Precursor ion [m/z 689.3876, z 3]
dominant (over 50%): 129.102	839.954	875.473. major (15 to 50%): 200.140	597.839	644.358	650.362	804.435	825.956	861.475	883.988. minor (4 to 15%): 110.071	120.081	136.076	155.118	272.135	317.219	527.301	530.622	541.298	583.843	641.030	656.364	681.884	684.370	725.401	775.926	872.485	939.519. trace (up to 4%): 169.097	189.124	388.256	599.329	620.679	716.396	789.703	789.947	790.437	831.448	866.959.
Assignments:
mz,ion
189.124,y2+
317.219,y3+
388.256,y4+
872.485,y10+
272.135,b2+
541.298,b10++
597.839,b11++
681.884,b13++
725.401,b14++
775.926,b15++
804.435,b16++
839.954,b17++
875.473,b18++
939.519,b19++
716.396,b14-H2O++
831.448,b17-NH3++
866.959,b18-NH3++
169.097,internal-PA
200.140,internal-AK
Proposed peptide: RDGRGALQNIIPASTGAAKAV - 0.99
Modified residues: none
Protein match: Glyceraldehyde-3-phosphate dehydrogenase (GAPDH, P04406)
Species: Homo sapiens
Neutral mass: 2065.141 Da
Residues the ladder does not order: R1-D2, G3-I10, P12-A13, A20-V21

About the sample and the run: Species listed for the study: Escherichia coli and Homo sapiens. Sample conditions: strain: A549; material: cells. Enzyme field: none; sample not digested. These are HCD spectra acquired on Orbitrap Exploris 480.